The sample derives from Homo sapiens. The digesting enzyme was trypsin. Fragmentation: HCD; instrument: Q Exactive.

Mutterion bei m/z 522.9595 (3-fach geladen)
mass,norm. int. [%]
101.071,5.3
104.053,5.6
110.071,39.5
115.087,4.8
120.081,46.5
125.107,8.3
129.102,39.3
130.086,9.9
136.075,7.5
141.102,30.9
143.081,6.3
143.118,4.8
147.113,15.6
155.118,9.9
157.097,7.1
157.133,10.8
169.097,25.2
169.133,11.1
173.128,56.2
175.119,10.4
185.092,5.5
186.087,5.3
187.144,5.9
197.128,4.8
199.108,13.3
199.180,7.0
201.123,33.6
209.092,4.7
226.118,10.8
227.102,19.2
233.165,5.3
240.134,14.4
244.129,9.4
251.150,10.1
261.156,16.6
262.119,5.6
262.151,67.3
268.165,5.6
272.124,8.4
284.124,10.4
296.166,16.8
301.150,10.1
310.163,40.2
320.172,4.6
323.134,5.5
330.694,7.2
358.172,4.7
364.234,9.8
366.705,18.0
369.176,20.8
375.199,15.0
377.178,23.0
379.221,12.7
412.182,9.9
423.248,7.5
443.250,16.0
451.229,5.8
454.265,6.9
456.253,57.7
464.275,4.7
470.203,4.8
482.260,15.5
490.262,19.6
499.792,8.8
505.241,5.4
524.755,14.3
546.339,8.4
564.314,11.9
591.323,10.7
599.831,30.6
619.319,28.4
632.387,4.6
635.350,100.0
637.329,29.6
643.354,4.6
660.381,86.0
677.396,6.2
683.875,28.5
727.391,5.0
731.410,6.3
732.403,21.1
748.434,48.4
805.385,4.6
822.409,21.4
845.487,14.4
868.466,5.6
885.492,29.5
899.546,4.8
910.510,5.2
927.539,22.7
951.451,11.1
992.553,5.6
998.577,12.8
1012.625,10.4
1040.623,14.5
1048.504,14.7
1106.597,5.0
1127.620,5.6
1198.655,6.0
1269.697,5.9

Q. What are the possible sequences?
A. {"LSPAAELHLIFNNK": 0.99}

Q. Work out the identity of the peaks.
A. 110.071 is immonium H, 120.081 is immonium F, 129.102 is y1-H2O+, 130.086 is y1-NH3+, 147.113 is y1+, 173.128 is a2+, 201.123 is b2+, 240.134 is internal-PAA, 244.129 is y2-NH3+, 261.156 is y2+, 272.124 is internal-AAE, 358.172 is y3-NH3+, 364.234 is internal-LHL, 369.176 is internal-PAAE, 375.199 is y3+, 443.250 is y7++, 451.229 is internal-AELH, 456.253 is y12+++, 482.260 is internal-PAAEL, 499.792 is y8++, 505.241 is y4-NH3+, 564.314 is y9++, 591.323 is y10-NH3++, 599.831 is y10++, 619.319 is internal-PAAELH, 635.350 is y5+, 683.875 is y12++, 727.391 is y13++, 731.410 is y6-NH3+, 748.434 is y6+, 868.466 is y7-NH3+, 885.492 is y7+, 998.577 is y8+, 1127.620 is y9+, 1198.655 is y10+, 1269.697 is y11+